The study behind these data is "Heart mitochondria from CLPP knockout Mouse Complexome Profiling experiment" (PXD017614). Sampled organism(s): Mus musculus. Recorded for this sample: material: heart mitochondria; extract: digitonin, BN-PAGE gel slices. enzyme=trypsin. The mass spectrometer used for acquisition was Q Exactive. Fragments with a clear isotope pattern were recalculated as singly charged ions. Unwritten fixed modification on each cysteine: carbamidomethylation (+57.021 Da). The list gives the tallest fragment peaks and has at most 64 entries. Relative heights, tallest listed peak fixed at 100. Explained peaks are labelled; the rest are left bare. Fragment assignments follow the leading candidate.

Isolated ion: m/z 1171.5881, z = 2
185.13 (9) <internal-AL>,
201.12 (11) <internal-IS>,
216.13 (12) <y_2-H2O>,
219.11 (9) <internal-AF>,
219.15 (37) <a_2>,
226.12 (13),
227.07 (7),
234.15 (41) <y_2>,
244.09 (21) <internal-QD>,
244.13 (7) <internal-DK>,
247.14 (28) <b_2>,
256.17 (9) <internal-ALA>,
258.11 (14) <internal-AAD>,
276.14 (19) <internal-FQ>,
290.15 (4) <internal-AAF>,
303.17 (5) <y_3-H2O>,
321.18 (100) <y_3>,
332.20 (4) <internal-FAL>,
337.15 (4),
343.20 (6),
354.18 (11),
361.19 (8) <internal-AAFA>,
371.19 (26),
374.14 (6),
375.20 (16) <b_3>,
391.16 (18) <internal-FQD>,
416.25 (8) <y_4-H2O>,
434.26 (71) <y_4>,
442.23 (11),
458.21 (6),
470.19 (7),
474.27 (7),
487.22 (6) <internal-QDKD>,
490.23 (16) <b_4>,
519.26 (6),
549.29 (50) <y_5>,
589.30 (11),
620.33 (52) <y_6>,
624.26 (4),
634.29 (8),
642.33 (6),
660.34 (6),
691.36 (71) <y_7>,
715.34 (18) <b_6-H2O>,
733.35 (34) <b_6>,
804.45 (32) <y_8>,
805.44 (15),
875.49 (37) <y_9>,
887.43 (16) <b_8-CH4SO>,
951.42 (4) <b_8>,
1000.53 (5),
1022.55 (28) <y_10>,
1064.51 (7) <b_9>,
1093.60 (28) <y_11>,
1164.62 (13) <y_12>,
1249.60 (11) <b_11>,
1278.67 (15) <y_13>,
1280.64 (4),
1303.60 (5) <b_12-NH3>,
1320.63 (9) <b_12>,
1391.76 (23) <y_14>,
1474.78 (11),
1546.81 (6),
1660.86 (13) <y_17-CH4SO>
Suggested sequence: VFQDKDAM(+15.99)LNAAFALAADISSK [0.99]
PTMs: oxidation on M8
Molecular formula: C103H164N26O34S
Calculated monoisotopic mass: 2341.1624 Da
Precursor mass error: -0.3 ppm
Explained intensity: 83%
Backbone bonds with an ion: 17 of 21
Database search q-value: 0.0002
Protein: Delta(3,5)-Delta(2,4)-dienoyl-CoA isomerase, mitochondrial (Ech1, O35459)
Residues: 245-266
Organism: Mus musculus
Measured neutral mass: 2341.162 Da